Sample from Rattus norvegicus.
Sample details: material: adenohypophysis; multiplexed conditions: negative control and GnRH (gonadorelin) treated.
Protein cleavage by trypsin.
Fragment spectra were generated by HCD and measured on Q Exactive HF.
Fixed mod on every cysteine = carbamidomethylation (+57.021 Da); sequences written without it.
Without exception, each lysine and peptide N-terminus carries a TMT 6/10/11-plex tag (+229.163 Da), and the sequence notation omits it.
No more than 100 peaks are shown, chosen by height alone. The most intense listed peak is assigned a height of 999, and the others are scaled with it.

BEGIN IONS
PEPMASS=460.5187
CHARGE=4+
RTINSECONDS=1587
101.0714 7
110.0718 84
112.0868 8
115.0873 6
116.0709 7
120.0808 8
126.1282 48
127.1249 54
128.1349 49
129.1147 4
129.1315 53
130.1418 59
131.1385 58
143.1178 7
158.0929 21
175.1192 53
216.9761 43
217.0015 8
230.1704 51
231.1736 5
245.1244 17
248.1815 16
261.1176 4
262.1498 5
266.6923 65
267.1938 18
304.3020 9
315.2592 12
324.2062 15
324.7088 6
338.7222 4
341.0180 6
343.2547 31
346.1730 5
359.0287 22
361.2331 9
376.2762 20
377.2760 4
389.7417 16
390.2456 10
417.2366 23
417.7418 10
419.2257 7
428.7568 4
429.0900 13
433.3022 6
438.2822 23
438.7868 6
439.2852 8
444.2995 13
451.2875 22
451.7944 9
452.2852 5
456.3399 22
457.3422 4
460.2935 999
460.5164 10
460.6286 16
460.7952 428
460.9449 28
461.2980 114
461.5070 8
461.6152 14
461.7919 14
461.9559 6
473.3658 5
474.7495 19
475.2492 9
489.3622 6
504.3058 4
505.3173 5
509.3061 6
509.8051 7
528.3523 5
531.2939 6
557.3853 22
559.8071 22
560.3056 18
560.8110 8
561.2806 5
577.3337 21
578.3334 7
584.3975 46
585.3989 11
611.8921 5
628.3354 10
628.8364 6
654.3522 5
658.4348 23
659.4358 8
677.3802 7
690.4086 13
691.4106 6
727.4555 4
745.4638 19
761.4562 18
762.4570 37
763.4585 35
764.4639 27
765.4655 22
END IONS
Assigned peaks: 101.0714 is imm(Q); 110.0718 is imm(H); 112.0868 is imm(R-NH3); 126.1282 is reporter; 127.1249 is reporter; 128.1349 is reporter; 129.1147 is imm(R); 129.1315 is reporter; 130.1418 is reporter; 131.1385 is reporter; 158.0929 is y1-NH3; 175.1192 is y1; 230.1704 is cleaved tag; 231.1736 is cleaved tag M+1; 266.6923 is y2(2+); 267.1938 is y2(2+) M+1; 315.2592 is a1; 324.2062 is y3(2+); 324.7088 is y3(2+) M+1; 343.2547 is b1; 361.2331 is b4(2+); 389.7417 is b5(2+); 390.2456 is b5(2+) M+1; 417.2366 is y5(2+); 417.7418 is y5(2+) M+1; 419.2257 is y9(3+); 456.3399 is b2; 457.3422 is b2 M+1; 460.5164 is parent(4+); 474.7495 is y6(2+); 475.2492 is y6(2+) M+1; 531.2939 is y7(2+); 559.8071 is y8(2+); 560.3056 is y8(2+) M+1; 560.8110 is y8(2+) M+2; 584.3975 is b3; 585.3989 is b3 M+1; 628.3354 is y9(2+); 628.8364 is y9(2+) M+1; 654.3522 is b10(2+); 761.4562 is b5-NH3
Ranking:
* LLQHGIN[Deamidated]ADDKR (almost certain, 98%)
Modified residues: deamidation on N7 | Precursor mass error: +2.2 ppm | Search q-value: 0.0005 | Stretches of unproven order: A8-D9